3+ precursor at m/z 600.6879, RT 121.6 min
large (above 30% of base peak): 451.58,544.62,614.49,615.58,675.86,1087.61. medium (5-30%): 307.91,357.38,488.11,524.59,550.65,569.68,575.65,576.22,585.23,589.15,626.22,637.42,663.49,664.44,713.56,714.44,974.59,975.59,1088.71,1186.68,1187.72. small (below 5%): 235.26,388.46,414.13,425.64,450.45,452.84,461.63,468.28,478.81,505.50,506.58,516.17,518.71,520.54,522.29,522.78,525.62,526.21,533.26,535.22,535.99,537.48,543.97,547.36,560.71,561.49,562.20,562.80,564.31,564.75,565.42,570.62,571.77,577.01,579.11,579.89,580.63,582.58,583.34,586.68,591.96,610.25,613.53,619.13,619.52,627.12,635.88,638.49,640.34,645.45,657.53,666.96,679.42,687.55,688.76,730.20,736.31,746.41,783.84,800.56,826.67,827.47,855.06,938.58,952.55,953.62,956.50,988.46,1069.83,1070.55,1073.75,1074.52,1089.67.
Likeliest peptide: FSTDVLPTLLVYK[+304.2071], 0.99
Error: +0.7 ppm | Intensity explained: 68% | Protein: Phosducin (Pdc, Q9QW08) | Protein positions: 179-191 | Order not fixed by the main ion series: F1-S2, T3-V5, P7-L9
What each peak is: 451.58 = y1 +K[+304.2071], 614.49 = y2 +Y, 307.91 = y2²⁺, 713.56 = y3 +V, 357.38 = y3²⁺, 569.68 = y7²⁺, 626.22 = y8²⁺ +L, 235.26 = b2 +FS, 663.49 = b6, 974.59 = b9 +PTL, 1087.61 = b10 +L, 544.62 = b10²⁺, 1186.68 = b11 +V, 645.45 = b6-H2O, 585.23 = b11-H2O²⁺, 675.86 = y9²⁺ or b12²⁺, 615.58 = y2+i, 664.44 = b6+i, 714.44 = y3+i, 975.59 = b9+i

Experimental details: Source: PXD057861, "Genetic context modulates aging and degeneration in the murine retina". Taxonomy: Mus musculus. Half retinas extracted in methanol:acetonitrile:water, protein pellets resolubilized, reduced, alkylated, trypsin digested, C18 cleaned, TMTpro 16-plex labelled with pooled carrier; nanoLC 180 min on Orbitrap Eclipse with FAIMS, SPS MS3 real-time search, positive mode. Sample details: material: retina; mixed conditions: nine mouse strains at 4, 12 and 18 months, both sexes, plus pooled carrier channel. Proteolysis: trypsin. Fragmentation was carried out by CID, with Orbitrap Eclipse as the instrument. Fragments were measured at unit resolution, so match them within 0.5 m/z.